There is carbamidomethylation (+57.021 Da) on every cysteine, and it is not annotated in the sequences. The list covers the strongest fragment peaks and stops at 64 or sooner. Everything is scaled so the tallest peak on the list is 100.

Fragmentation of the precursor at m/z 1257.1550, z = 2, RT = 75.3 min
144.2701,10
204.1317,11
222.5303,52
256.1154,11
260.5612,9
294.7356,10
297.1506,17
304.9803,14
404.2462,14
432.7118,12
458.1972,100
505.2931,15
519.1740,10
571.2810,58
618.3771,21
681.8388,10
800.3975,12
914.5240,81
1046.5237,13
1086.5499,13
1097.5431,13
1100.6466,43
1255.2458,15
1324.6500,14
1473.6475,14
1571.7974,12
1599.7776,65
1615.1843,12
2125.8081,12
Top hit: DRADLPTLGFTHFQPAQLTTVGK (0.90)
Mods: none
Calculated mass: 2512.3074 Da
Intensity explained: 65%
Bond coverage: 9 of 22
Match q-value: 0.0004
Source protein: Adenylosuccinate lyase (Adsl, P54822)
Species: Mus musculus
Observed mass: 2512.295 Da
Residues whose order the peaks leave open: D1-D4, P6-F10, T11-H12, F13-Q14, P15-Q17, T20-V21, G22-K23
Peaks accounted for: b4 (458.20), y9 (914.52), b14 (1599.78), b5 (571.28), y6 (618.38), internal-QPA (297.15), y5 (505.29), y4 (404.25), b12 (1324.65), b19-H2O^2 (1046.52), b10 (1086.55), b20-NH3^2 (1097.54), b14^2 (800.40), y2 (204.13)

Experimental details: Sample origin: Mus musculus. Sample conditions: material: male germ cells; fraction: fraction 5. Enzymatic digestion was performed using trypsin. MS/MS on Q Exactive HF, fragmentation by HCD.